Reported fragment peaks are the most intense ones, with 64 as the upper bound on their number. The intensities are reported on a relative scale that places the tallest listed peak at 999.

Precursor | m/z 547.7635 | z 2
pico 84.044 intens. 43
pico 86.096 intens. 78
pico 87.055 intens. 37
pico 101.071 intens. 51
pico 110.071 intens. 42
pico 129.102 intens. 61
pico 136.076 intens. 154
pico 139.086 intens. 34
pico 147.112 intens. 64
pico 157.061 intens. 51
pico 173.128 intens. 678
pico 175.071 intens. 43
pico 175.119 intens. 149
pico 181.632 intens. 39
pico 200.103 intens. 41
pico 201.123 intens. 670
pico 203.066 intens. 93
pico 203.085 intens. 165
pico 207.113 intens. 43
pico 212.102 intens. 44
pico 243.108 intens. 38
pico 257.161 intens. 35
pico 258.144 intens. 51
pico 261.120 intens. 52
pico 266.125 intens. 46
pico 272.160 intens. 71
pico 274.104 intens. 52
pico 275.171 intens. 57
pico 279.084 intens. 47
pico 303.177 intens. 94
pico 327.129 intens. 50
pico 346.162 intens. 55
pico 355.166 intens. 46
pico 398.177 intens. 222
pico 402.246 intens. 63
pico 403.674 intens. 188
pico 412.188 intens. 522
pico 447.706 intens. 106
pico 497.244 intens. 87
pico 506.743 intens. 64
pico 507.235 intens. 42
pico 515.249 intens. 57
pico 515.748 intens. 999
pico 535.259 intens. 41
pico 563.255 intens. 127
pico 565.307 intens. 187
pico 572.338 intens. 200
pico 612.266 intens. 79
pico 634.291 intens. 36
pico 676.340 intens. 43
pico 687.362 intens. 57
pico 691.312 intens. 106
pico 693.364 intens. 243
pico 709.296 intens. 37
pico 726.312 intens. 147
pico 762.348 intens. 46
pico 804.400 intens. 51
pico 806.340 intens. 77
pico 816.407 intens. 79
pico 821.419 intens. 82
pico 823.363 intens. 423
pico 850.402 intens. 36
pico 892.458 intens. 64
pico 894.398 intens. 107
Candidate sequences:
  SDAQQYVQR: 99%
Chemical formula: C45H71N15O17; Theoretical neutral mass: 1093.5152 Da; Precursor error: -2.5 ppm; Specificity: one end was not made by the enzyme; Order taken from the database: S1-D2
Peak annotations:
y5: 693.364
y4: 565.307
immonium Y: 136.076
y1: 175.119
y2: 303.177
b2: 203.066
y6: 821.419
y7: 892.458
y3: 402.246
b3: 274.104
immonium Q: 101.071
y6-NH3: 804.400
a2: 175.071
y5-NH3: 676.340
immonium Q-NH3: 84.044

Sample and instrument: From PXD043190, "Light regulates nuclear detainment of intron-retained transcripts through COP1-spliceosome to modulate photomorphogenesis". Organism of origin: Arabidopsis thaliana. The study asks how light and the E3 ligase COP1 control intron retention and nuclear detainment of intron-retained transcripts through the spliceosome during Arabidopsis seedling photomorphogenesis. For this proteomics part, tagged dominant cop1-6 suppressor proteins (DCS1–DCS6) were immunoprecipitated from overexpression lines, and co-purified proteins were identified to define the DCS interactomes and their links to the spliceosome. Recorded for this sample: genotype: DCS2 overexpression (YFP tag); treatment: immunoprecipitation bait DCS2 (YFP tag). Proteolysis was carried out with trypsin. Mass spectrometer Orbitrap Fusion, fragmentation HCD.